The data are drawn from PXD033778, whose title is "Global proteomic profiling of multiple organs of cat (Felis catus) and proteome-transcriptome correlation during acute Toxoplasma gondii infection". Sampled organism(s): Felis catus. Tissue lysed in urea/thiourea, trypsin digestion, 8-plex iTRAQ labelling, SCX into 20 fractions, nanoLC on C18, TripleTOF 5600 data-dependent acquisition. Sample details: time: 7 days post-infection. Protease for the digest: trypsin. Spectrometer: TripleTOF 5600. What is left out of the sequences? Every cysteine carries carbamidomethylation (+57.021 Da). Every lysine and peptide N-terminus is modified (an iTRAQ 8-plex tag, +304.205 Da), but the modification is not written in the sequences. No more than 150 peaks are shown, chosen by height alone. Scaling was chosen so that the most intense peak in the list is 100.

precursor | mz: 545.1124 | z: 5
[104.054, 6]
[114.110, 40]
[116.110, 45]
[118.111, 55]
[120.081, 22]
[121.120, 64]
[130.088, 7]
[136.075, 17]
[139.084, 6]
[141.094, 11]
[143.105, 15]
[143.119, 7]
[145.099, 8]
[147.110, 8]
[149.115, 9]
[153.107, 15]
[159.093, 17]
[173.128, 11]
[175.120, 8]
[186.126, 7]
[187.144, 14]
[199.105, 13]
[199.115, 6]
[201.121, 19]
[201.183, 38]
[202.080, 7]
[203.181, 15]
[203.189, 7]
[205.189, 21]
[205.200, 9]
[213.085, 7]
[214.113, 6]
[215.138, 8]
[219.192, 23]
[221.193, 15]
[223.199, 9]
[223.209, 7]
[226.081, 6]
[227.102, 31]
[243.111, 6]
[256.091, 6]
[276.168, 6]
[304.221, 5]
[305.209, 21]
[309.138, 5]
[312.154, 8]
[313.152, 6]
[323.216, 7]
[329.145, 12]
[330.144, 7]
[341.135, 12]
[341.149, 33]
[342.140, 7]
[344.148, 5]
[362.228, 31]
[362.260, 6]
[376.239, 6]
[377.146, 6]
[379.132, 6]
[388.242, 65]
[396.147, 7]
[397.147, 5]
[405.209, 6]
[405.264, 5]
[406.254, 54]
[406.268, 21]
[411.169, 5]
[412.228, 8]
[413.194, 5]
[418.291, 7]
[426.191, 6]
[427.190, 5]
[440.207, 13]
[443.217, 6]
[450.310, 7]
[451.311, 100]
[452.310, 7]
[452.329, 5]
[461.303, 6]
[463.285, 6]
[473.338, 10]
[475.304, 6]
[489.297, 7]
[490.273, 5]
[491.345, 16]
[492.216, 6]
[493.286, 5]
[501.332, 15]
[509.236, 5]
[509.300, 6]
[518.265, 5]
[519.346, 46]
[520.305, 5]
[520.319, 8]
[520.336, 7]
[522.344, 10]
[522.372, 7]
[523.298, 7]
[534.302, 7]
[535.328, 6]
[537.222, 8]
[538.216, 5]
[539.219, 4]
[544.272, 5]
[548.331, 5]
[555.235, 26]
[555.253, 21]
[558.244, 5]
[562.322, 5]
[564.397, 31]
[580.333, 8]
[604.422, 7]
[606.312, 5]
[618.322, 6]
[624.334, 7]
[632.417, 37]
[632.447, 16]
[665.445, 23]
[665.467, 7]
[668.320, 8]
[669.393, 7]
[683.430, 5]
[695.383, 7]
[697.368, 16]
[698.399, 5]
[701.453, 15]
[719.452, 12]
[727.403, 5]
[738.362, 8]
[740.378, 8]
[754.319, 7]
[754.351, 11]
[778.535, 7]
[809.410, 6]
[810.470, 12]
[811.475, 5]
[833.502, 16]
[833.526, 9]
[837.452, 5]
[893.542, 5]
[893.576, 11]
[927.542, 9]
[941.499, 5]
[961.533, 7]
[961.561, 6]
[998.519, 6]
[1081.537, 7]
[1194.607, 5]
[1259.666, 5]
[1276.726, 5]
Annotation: [(451.311, "y1 +K"), (564.397, "y2 +L"), (665.445, "y3 +T"), (778.535, "y4 +I"), (893.576, "y5 +D"), (406.254, "b1 +T"), (519.346, "b2 +I"), (632.417, "b3 +L"), (719.452, "b4 +S"), (833.502, "b5 +N"), (961.561, "b6 +Q"), (501.332, "b2-H2O"), (701.453, "b4-H2O"), (1259.666, "b9-NH3"), (491.345, "a2"), (604.422, "a3"), (329.145, "NVD internal"), (440.207, "PENV internal"), (555.235, "PENVD internal"), (668.320, "PENVDI internal"), (305.209, "cleaved tag"), (114.110, "reporter ion"), (116.110, "reporter ion"), (118.111, "reporter ion"), (121.120, "reporter ion")]
Likeliest peptide: TILSNQTVDIPENVDITLK (99%)
Formula: C106[13C]14H205N29[15N]2O39
Intensity explained: 37%
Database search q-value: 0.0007
Organism: Felis catus
Order taken from the database: T7-V14